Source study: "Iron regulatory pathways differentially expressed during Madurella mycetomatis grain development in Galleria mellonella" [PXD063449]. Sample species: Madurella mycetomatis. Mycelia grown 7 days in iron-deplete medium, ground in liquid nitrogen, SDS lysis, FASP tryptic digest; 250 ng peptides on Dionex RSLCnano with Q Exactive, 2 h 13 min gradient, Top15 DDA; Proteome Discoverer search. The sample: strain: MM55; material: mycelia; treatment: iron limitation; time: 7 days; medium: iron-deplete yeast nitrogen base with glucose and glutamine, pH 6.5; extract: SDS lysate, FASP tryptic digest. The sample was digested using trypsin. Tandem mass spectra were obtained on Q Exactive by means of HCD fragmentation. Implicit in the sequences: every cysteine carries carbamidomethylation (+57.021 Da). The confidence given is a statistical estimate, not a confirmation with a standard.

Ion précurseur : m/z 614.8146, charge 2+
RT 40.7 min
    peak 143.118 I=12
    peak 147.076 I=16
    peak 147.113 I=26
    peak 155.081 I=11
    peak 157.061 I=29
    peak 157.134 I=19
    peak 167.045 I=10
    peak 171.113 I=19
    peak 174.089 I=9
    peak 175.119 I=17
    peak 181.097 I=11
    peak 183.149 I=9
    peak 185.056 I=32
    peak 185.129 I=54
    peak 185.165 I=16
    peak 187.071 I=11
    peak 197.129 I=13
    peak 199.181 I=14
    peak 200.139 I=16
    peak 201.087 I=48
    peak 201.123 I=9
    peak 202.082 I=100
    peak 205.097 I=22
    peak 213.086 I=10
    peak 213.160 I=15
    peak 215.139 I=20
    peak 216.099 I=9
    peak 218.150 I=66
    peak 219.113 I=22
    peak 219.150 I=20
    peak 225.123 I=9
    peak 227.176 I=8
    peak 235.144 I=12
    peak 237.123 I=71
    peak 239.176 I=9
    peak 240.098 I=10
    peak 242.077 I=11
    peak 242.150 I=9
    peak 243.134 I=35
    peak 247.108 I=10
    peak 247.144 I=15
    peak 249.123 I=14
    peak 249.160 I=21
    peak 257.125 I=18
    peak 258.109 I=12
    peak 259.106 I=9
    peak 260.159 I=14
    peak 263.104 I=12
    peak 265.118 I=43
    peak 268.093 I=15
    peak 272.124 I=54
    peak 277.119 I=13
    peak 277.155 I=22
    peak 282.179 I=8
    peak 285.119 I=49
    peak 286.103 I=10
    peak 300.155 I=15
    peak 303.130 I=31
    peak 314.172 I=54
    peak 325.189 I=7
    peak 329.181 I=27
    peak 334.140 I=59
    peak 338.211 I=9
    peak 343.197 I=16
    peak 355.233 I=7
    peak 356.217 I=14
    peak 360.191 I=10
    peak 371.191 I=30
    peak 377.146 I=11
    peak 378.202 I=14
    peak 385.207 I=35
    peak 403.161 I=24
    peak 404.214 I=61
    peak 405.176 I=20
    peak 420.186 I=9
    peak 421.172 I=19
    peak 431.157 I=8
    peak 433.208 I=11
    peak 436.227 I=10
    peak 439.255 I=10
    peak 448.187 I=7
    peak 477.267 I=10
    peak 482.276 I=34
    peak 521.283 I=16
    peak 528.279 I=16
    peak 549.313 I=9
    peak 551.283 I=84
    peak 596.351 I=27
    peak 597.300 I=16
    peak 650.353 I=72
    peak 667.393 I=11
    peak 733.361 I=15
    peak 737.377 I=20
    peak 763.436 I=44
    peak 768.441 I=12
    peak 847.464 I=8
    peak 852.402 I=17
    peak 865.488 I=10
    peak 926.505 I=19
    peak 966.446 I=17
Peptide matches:
1. SNTYIVFGEAK (0.99)
Molecular formula: C56H85N13O18
Calculated monoisotopic mass: 1227.6136 Da
Precursor error: +0.9 ppm
Intensity explained: 37%
Protein match: Nascent polypeptide-associated complex subunit alpha (MMYC01_209027, A0A175VTF2)
Protein positions: 96-106
Peptide ends: one end was not made by the enzyme
Peak annotations: 147.11 -> y1, 218.15 -> y2, 404.21 -> y4, 551.28 -> y5, 650.35 -> y6, 763.44 -> y7, 926.51 -> y8, 202.08 -> b2, 303.13 -> b3, 200.14 -> y2-H2O, 201.12 -> y2-NH3, 329.18 -> y3-H2O, 185.06 -> b2-NH3, 285.12 -> b3-H2O, 286.10 -> b3-NH3, 448.19 -> b4-H2O, 174.09 -> a2, 240.10 -> internal-GEA-H2O, 258.11 -> internal-GEA, 334.14 -> internal-FGE, 360.19 -> internal-TYI-H2O, 378.20 -> internal-TYI, 405.18 -> internal-FGEA, 433.21 -> internal-VFGE